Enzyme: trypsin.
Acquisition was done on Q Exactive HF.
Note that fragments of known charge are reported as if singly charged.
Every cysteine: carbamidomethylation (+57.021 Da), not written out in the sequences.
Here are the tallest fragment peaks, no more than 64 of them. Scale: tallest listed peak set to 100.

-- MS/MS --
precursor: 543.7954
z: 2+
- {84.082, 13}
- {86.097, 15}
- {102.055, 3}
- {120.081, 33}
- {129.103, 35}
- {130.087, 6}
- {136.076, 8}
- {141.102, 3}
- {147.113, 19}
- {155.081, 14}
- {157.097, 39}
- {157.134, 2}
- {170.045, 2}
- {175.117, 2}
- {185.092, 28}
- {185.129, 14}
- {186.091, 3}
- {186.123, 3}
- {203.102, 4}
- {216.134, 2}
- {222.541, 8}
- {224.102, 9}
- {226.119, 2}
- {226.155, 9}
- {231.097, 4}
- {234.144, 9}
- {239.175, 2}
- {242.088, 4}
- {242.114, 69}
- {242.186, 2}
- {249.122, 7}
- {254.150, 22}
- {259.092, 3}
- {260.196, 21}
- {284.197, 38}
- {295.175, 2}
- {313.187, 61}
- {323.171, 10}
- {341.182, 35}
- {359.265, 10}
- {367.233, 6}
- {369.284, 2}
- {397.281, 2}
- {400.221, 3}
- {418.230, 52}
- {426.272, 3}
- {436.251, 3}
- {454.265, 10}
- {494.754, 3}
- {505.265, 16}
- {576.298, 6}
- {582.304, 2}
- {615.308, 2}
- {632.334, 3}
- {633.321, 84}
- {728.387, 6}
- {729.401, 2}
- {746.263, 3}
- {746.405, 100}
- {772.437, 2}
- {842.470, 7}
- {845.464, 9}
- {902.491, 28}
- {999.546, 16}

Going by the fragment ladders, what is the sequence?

A neutral mass of 1085.576 Da follows from the precursor at m/z 543.7954 with charge 2+.

y series, C-terminal residue first, counted from water plus a proton (19.018):
y1 147.113: +128.095 = K
y2 234.144: +87.031 = S
y4 418.230: +184.086 = maybe P + S; order not shown
y5 505.265: +87.035 = S
y6 576.298: +71.033 = A
y7 633.321: +57.023 = G
y8 746.405: +113.084 = L/I
y9 845.464: +99.059 = V
y10 902.491: +57.027 = G
y11 999.546: +97.055 = P
Interval from the last y ion to the full peptide (MH+): 87.04 = S

For the b series, read from the N-terminus and start from a proton (1.007):
b2 185.092: +184.085 = maybe P + S; order not shown
b3 242.114: +57.022 = G
b4 341.182: +99.068 = V
b5 454.265: +113.083 = L/I

Reading, N- to C-terminus: SPGVLGAS<184.086>SK (unresolved stretches are given as masses). I and L are not distinguished.

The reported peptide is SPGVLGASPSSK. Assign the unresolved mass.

The gap of 184.086 is PS, calculated 184.085.
The peptide's calculated mass is 1085.572 Da.

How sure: 99%
Interpreted peaks: 84.082 -> immonium K-NH3; 86.097 -> immonium L/I; 129.103 -> y(1)-H2O; 130.087 -> y(1)-NH3; 147.113 -> y(1); 155.081 -> int(PG); 157.097 -> a(2); 185.092 -> b(2); 216.134 -> y(2)-H2O; 224.102 -> b(3)-H2O; 234.144 -> y(2); 242.114 -> b(3); 254.150 -> int(PGV); 313.187 -> a(4); 323.171 -> b(4)-H2O; 341.182 -> b(4); 367.233 -> int(PGVL); 400.221 -> y(4)-H2O; 418.230 -> y(4); 426.272 -> a(5); 436.251 -> b(5)-H2O; 454.265 -> b(5); 505.265 -> y(5); 576.298 -> y(6); 615.308 -> y(7)-H2O; 633.321 -> y(7); 728.387 -> y(8)-H2O; 746.405 -> y(8); 845.464 -> y(9); 902.491 -> y(10); 999.546 -> y(11)